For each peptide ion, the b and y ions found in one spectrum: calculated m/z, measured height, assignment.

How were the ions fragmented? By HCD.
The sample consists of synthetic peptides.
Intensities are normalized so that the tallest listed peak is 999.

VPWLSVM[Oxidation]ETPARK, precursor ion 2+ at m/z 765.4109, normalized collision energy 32
147.11 102 y1
197.13 440 b2
303.21 33 y2
383.21 516 b3
471.30 357 y4
496.29 259 b4
517.77 62 y9++
572.35 292 y5
574.31 90 y10++
583.32 158 b5
667.35 176 y11++
701.39 325 y6
715.88 967 y12++
848.43 360 y7
947.50 294 y8
1034.53 999 y9
1147.61 541 y10
1333.69 318 y11

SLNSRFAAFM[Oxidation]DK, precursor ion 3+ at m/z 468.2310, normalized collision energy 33
147.11 230 y1
201.12 240 b2
262.14 253 y2
278.63 6 y4++
279.65 9 b5++
314.14 8 y5++
315.17 8 b3
409.18 91 y3
501.25 15 y8++
544.76 182 y9++
556.24 85 y4
558.30 47 b5
571.28 5 b10++
601.78 999 y10++
627.28 84 y5
658.33 87 y11++
698.32 34 y6
705.37 13 b6
776.40 18 b7
845.39 26 y7
847.44 8 b8
1088.52 4 y9

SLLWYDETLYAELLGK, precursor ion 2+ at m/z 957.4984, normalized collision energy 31
147.11 58 y1
201.12 999 b2
204.13 314 y2
314.21 693 b3
317.22 218 y3
430.30 265 y4
500.29 322 b4
559.34 215 y5
630.38 343 y6
663.35 78 b5
793.45 463 y7
800.90 15 y13++
906.53 270 y8
1007.58 333 y9
1136.62 227 y10
1251.65 651 y11
1414.71 923 y12
1600.79 288 y13
1713.87 18 y14